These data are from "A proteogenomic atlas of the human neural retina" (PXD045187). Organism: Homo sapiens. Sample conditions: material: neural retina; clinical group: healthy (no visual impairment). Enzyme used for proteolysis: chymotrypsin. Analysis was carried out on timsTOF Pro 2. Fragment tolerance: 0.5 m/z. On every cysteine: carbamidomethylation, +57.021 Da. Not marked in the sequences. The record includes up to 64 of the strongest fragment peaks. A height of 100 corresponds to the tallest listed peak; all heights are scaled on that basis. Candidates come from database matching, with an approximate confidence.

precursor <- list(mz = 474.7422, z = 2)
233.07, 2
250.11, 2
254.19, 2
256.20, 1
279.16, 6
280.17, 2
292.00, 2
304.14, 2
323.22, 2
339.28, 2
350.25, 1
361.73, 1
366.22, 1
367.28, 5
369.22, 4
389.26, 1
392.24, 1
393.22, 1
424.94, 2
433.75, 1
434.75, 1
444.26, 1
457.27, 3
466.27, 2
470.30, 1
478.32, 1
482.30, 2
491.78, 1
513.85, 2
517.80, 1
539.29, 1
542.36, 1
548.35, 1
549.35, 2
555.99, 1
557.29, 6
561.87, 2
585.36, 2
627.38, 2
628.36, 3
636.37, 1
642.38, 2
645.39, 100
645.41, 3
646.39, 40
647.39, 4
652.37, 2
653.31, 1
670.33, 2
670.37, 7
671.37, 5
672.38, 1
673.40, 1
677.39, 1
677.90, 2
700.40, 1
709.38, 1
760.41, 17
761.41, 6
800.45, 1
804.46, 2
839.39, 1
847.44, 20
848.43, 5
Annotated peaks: 279.16 is y2 +PY, 645.39 is y5 +PRL, 323.22 is y5++, 760.41 is y6 +D, 847.44 is y7 +S, 557.29 is b5, 670.37 is b6 +L, 627.38 is y5-H2O, 628.36 is y5-NH3, 642.38 is a6, 761.41 is y6 iso1, 848.43 is y7 iso1
Matches:
* TSDPRLPY (high)
Chemical formula: C42H65N11O14
Monoisotopic mass: 947.4712 Da
Precursor mass error: -1.5 ppm
Share of listed intensity explained: 57%
Bond coverage: 5 of 7
Organism: Homo sapiens
Measured neutral mass: 947.470 Da
Residues whose order the peaks leave open: P4-R5, P7-Y8